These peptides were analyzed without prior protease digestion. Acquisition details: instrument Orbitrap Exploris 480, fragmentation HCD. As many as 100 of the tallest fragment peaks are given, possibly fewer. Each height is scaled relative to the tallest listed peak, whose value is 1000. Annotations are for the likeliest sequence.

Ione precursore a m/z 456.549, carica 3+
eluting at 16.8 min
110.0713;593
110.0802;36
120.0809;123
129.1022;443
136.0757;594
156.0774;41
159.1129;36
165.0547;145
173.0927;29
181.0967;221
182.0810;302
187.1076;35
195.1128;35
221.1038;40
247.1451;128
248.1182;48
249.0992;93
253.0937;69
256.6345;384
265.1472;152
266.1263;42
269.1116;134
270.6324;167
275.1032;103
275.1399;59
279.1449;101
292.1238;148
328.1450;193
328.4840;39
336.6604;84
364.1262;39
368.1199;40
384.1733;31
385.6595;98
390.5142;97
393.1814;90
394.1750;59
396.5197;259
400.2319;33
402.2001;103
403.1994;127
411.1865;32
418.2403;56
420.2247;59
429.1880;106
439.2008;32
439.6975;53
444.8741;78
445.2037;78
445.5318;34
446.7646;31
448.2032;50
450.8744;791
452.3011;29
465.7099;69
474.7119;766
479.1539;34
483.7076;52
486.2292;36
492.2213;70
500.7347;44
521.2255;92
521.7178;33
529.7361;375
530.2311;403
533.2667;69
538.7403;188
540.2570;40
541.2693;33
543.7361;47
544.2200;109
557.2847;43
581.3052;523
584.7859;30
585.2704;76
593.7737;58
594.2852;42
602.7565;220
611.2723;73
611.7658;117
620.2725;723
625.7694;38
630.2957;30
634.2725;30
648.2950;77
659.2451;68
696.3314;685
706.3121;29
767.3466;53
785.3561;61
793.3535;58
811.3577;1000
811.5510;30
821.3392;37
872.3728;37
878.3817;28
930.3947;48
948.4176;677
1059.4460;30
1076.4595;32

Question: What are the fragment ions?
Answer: y1 182.0810, y2 269.1116, y5 581.3052, y6 696.3314, y7 811.3577, y8 948.4176, y8^2 474.7119, y9^2 538.7403, y10^2 620.2725, b3 420.2247, b4 557.2847, b4^2 279.1449, b5^2 336.6604, b6^2 394.1750, b8^2 500.7347, y7-H2O 793.3535, y8-H2O^2 465.7099, y9-NH3 1059.4460, y9-H2O^2 529.7361, y9-NH3^2 530.2311, y10-H2O^2 611.2723, y10-NH3^2 611.7658, b2-NH3 275.1399, b3-NH3 403.1994, b4-NH3 540.2570, b4-NH3^2 270.6324, b5-NH3^2 328.1450, b6-NH3^2 385.6595, b8-NH3^2 492.2213, b10-NH3^2 585.2704, p-NH3^3 450.8744, int(VS-CO) 159.1129, int(VS) 187.1076, int(HD) 253.0937, int(QH) 266.1263, int(HDD) 368.1199, int(GRVS) 400.2319, int(YQH) 429.1880, imm. H 110.0713, imm. Y 136.0757

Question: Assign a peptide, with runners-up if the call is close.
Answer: KYQHDDGRVSY, 99%

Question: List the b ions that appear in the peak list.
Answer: b3, b4, b5, b6 and b8.

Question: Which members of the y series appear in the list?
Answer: y1, y2, y5, y6, y7, y8, y9 and y10.